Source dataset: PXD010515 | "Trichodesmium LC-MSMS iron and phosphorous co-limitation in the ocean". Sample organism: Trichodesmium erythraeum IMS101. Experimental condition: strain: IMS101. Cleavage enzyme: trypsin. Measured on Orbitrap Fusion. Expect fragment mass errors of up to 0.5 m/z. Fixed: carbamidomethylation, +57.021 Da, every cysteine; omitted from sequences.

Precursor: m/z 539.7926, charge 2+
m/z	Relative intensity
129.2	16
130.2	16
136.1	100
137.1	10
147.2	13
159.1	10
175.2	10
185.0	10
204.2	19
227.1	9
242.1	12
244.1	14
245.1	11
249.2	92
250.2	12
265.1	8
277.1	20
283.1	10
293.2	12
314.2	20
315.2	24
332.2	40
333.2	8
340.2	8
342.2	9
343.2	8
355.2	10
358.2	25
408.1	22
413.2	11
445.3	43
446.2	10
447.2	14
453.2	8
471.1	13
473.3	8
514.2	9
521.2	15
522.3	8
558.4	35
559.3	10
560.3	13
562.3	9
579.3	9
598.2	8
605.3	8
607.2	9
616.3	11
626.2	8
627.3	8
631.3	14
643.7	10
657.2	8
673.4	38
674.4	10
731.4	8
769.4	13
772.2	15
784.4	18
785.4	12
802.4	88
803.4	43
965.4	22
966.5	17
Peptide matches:
1. LYEDILQGK, probability 0.99
Modified residues: none
Formula: C49H79N11O16
Intensity explained: 59%
Backbone bonds with an ion: 8 of 8
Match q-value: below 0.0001
Source protein: Glycoside hydrolase, family 57 (Tery_0045, Q11AB3)
Position in protein: 494-502
Precursor neutral mass: 1077.571 Da
Order not shown by the fragments: none
Peak identities:
129.2 y1-H2O
136.1 immonium Y
147.2 y1
204.2 y2
249.2 a2
277.1 b2
314.2 y3-H2O
332.2 y3
445.3 y4
446.2 y4 isotope
521.2 b4
558.4 y5
559.3 y5 isotope
616.3 b5-H2O
673.4 y6
674.4 y6 isotope
784.4 y7-H2O
802.4 y7
803.4 y7 isotope
965.4 y8
966.5 y8 isotope